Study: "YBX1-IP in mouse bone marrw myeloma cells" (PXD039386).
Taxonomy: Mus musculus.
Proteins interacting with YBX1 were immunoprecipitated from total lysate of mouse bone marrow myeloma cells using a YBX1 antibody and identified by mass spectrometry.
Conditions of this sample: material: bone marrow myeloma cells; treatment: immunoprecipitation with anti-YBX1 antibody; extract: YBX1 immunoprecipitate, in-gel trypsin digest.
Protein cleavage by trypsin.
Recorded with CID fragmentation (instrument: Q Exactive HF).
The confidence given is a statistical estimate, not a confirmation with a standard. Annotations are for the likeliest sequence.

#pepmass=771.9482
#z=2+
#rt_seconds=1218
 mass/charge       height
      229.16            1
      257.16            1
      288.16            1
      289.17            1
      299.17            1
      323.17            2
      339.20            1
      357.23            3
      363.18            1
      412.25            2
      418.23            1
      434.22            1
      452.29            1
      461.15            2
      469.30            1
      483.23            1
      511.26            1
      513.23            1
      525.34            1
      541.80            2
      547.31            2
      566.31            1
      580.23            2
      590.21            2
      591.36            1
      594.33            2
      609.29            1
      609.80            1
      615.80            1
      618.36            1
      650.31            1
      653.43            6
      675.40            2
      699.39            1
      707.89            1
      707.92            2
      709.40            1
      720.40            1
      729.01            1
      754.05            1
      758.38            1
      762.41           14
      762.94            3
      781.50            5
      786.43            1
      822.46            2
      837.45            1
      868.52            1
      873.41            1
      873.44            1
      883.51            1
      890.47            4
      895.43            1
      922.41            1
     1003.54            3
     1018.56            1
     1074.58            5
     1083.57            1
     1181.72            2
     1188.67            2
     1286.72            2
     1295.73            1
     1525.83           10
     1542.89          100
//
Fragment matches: y3 +DTK (363.18); y4 +A (434.22); y5 +L (547.31); y7 +SQ (762.41); y8 +Q (890.47); y9 +L (1003.54); y10 +A (1074.58); y11++ +L (594.33); y12 +V (1286.72); y13++ +Q (707.89); b2 +KQ (257.16); b4 +VL (469.30); b6 +AL (653.43); b7 +Q (781.50); b8 +S (868.52); b12 (1295.73); y8-NH3 (873.44); y13-NH3++ (699.39); b3-NH3 (339.20); b4-NH3 (452.29); a2 (229.16); prec-H2O++ (762.94); prec (1542.89); internal QVLA (412.25)
Putative peptide: KQVLALQSQLADTK 0.99
Modifications: none
Formula: C67H119N19O22
Monoisotopic mass: 1541.8777 Da
Intensity explained: 71%
Source protein: Myosin-10 (Myh10, Q61879)
Protein positions: 1364-1377
Taxon: Mus musculus
Stretches of unproven order: T13-K14